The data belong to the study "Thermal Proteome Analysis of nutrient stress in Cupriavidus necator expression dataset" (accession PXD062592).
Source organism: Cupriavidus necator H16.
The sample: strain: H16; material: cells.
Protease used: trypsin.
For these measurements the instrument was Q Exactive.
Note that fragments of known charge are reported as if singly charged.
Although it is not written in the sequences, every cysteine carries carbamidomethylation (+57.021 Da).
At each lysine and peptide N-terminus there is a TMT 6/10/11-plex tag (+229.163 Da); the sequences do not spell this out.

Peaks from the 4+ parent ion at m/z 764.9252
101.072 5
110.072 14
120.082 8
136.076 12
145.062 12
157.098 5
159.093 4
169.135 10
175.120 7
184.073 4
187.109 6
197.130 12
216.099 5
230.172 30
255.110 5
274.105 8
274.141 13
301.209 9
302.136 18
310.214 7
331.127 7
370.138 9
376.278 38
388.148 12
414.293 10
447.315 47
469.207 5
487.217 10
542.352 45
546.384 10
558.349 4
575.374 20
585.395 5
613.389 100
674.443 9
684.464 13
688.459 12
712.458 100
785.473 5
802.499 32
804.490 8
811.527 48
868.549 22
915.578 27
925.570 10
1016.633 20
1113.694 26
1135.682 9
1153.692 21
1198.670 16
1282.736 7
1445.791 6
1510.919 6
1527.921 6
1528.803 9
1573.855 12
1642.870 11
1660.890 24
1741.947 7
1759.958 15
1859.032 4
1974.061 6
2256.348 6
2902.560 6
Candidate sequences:
1. ALQAVVGGSADVVSGAYEHTINLQAK (prob. 99%)
Molecular formula: C129[13C]8H224N34[15N]2O42
Theoretical neutral mass: 3055.6708 Da
Precursor mass error: +0.3 ppm
Matched intensity: 79%
Cleavages seen: 23 of 25
Peak assignments: 376.278: y1, 447.315: y2, 575.374: y3, 688.459: y4, 802.499: y5, 915.578: y6, 1016.633: y7, 1153.692: y8, 1282.736: y9, 1445.791: y10, 1573.855: y12, 1660.890: y13, 1759.958: y14, 1859.032: y15, 1974.061: y16, 301.209: b1, 414.293: b2, 542.352: b3, 613.389: b4, 712.458: b5, 811.527: b6, 868.549: b7, 925.570: b8, 1198.670: b11, 558.349: y3-NH3, 785.473: y5-NH3, 1135.682: y8-H2O, 1642.870: y13-H2O, 1741.947: y14-H2O, 585.395: a4, 684.464: a5, 145.062: internal GS, 157.098: internal VG, 187.109: internal VS, 216.099: internal GSA, 274.105: internal SAD, 331.127: internal GSAD, 101.072: immonium Q, 110.072: immonium H, 136.076: immonium Y, 230.172: intact tag